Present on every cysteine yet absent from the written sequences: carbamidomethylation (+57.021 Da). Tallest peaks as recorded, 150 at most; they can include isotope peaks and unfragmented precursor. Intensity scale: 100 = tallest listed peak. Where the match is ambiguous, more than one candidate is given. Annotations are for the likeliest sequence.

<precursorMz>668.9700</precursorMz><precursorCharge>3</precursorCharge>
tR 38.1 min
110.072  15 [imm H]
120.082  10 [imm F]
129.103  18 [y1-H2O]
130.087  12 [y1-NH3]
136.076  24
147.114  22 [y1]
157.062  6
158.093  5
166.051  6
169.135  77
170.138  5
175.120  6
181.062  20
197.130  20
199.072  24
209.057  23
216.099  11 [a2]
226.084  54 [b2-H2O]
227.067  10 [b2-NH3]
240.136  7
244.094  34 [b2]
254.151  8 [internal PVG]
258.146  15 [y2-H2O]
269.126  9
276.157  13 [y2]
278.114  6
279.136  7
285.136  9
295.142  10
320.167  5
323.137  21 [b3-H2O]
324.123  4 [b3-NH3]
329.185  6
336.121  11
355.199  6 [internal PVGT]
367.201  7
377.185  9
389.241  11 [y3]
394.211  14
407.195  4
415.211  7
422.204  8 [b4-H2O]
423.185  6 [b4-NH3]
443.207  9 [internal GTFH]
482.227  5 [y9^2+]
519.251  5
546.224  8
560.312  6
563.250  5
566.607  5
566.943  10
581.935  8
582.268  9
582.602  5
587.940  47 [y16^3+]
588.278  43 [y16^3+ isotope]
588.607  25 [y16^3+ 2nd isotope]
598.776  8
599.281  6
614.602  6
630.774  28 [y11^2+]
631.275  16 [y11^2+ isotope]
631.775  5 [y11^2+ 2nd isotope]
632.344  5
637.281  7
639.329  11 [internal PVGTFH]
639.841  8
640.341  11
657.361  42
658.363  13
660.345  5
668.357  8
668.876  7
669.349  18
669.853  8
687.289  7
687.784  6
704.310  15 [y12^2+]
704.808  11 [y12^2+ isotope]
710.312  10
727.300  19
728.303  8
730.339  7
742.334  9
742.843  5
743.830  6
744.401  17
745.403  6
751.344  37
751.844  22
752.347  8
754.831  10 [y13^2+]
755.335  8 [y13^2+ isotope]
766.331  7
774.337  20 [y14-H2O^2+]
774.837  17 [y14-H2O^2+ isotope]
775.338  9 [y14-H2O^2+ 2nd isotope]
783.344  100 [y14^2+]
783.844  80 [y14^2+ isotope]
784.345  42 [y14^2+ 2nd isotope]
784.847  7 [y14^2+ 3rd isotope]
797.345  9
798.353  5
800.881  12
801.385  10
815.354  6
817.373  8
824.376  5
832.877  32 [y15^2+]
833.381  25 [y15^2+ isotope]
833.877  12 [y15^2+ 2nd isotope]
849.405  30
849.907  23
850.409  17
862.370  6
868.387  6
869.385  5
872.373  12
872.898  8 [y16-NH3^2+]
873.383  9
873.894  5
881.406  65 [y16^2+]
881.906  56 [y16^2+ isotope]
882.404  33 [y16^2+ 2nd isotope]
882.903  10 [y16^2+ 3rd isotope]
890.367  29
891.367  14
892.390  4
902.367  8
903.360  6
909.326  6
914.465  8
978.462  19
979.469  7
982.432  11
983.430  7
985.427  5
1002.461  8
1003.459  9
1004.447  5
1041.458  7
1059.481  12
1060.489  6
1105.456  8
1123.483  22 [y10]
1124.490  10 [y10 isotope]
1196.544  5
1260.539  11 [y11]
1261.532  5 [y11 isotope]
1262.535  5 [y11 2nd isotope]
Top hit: ENPVGTFHCSMSPGN[Deamidated]LEK (99%)
Mods: deamidation on N15 | Chemical formula: C84H129N23O30S2 | Precursor mass error: +8.2 ppm | Cleavages seen: 11 of 17 | Protein: Tyrosine-protein phosphatase non-receptor type 9 (PTPN9, P43378) | Observed mass: 2003.888 Da | Order not fixed by the main ion series: E1-N2, S10-N15

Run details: Sample source (organism): Homo sapiens. The digest was prepared with trypsin. Method used for fragmentation: HCD.